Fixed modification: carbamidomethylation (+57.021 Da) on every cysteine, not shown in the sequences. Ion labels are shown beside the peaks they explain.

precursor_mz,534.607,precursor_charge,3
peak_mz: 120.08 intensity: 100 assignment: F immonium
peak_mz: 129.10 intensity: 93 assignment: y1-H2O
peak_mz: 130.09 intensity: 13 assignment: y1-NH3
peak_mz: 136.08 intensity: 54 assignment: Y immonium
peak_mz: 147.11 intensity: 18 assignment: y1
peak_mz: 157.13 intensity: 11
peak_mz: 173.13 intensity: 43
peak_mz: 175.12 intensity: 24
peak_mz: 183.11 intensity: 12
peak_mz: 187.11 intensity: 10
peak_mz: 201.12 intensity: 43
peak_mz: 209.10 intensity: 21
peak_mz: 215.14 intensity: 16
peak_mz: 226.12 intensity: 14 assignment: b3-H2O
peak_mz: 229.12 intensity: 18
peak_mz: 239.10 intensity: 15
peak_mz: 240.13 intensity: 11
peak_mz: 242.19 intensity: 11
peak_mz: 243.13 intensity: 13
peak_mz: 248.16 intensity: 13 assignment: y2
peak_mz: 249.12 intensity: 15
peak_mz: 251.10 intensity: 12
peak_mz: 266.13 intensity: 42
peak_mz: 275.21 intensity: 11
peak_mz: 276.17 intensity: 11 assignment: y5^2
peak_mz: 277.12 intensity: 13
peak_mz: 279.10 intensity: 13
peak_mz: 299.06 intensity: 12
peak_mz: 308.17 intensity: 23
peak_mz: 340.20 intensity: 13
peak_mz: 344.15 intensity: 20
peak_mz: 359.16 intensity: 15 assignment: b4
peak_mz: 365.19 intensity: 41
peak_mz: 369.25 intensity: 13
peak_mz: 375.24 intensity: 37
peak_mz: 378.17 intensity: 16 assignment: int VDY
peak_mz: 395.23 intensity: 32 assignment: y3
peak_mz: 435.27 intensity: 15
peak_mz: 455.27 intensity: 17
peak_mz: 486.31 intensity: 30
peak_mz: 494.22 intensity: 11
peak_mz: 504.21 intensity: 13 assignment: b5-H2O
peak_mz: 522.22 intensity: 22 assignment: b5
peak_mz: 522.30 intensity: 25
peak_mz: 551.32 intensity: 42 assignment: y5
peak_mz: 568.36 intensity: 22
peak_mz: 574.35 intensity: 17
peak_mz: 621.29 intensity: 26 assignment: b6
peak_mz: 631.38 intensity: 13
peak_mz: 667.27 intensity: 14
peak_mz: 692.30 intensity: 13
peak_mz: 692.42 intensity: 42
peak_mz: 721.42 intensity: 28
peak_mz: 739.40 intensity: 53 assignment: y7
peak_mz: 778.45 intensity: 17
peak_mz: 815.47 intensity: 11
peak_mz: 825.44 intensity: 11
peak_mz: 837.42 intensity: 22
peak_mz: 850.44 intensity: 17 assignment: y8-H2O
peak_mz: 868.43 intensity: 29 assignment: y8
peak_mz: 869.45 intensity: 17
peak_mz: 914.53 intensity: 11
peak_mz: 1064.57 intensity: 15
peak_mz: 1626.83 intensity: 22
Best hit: SGVDYVIESTGVFTK
ID confidence: 99%
Formula: C72H112N16O25 | Cleavages seen: 9 of 14 | Organism: Candida albicans | Precursor neutral mass: 1600.799 Da | Order taken from the database: S1-D4, S9-T10, G11-V12

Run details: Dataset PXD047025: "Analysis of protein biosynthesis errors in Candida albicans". The specimen is from Candida albicans. Sample conditions: strain: T0; genotype: wild type; material: cells; medium: YPD; time: exponential phase (OD 1.0-1.5). enzyme=trypsin. The mass spectrometer was Q Exactive.